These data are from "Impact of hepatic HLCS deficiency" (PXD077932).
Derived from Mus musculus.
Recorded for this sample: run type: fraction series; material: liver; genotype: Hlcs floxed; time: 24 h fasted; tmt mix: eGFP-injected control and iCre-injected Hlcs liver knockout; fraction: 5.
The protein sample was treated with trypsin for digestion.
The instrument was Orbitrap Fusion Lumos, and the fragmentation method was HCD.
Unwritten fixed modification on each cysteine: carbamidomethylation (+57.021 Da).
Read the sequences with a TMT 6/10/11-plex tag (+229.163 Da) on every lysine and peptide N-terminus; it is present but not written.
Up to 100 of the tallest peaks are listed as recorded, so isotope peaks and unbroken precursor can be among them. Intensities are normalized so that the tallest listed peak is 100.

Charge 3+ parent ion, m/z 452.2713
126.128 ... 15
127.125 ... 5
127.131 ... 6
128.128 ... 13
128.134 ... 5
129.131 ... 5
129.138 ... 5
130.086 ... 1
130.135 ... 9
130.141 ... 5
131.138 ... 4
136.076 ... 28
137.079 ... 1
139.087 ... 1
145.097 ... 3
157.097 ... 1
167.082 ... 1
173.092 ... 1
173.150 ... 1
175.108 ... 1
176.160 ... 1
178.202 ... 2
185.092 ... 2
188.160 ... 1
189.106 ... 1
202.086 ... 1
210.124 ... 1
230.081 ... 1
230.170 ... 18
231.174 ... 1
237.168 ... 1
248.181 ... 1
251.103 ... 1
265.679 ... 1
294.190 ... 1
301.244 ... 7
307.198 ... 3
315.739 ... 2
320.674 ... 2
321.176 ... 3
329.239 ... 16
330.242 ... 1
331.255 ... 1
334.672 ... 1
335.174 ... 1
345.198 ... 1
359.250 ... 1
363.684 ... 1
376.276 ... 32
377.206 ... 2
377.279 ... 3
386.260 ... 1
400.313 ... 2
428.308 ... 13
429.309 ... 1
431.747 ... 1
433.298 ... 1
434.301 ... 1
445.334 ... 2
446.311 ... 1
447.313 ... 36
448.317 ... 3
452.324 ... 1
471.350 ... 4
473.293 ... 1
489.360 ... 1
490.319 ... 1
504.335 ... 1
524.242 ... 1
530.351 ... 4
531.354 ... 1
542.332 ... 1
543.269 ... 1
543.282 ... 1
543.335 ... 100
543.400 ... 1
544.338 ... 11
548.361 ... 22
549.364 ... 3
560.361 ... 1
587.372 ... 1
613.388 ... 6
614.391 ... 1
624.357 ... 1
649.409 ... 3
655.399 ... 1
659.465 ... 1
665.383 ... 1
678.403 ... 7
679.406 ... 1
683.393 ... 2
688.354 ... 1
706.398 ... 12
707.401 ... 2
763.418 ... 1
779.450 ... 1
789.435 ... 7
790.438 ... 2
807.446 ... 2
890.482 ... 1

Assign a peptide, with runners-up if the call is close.
VVDYTTAK
Estimated probability: 99%

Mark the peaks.
376.28: y1; 447.31: y2; 548.36: y3; 649.41: y4; 329.24: b1; 428.31: b2; 543.34: b3; 706.40: b4; 807.45: b5; 359.25: y1-NH3; 530.35: y3-H2O; 265.68: y3-H2O++; 789.44: b5-H2O; 890.48: b6-H2O; 301.24: a1; 400.31: a2; 678.40: a4; 779.45: a5; 145.10: int(TA-CO); 173.09: int(TA); 136.08: immonium Y; 230.17: cleaved tag; 126.13: tag reporter; 127.13: tag reporter; 127.13: tag reporter; 128.13: tag reporter; 128.13: tag reporter; 129.13: tag reporter; 129.14: tag reporter; 130.14: tag reporter; 130.14: tag reporter; 131.14: tag reporter; 137.08: immonium Y 13C; 231.17: cleaved tag 13C; 330.24: b1 13C; 377.28: y1 13C; 429.31: b2 13C; 448.32: y2 13C; 531.35: y3-H2O 13C; 544.34: b3 13C; 549.36: y3 13C; 679.41: a4 13C; 707.40: b4 13C; 790.44: b5-H2O 13C

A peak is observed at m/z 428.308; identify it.
Ion b2 is the peak at m/z 428.308: the first 2 residues (VV), charge 1+.